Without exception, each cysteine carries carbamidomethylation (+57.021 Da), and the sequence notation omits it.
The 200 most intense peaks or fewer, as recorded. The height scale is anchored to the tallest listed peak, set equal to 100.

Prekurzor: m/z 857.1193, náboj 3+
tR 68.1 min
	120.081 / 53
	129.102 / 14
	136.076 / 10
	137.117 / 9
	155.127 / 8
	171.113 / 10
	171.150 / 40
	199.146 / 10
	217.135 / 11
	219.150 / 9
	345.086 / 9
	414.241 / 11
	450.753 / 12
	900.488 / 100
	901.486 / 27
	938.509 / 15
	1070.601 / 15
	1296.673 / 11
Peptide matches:
* VVDNTTAK[Label:13C(6)15N(2)]EFADSLGIPFLETSAK[Label:13C(6)15N(2)] [tentative]
Observed mass: 2568.336 Da
Assigned peaks:
  120.081 immonium F
  137.117 y1-H2O
  155.127 y1
  171.113 internal LG
  171.150 a2
  199.146 b2
  414.241 y4
  450.753 y8++
  900.488 y8
  901.486 y8 isotope
  1070.601 y10

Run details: Conditions of this sample: organism: Homo sapiens; hepatitis C virus; strain: Huh7.5; material: cell lysate streptavidin pull-down; extract: biotinylated proteins, streptavidin enrichment, in-gel trypsin digest. Protein cleavage by trypsin. Run on Q Exactive, fragmented with HCD.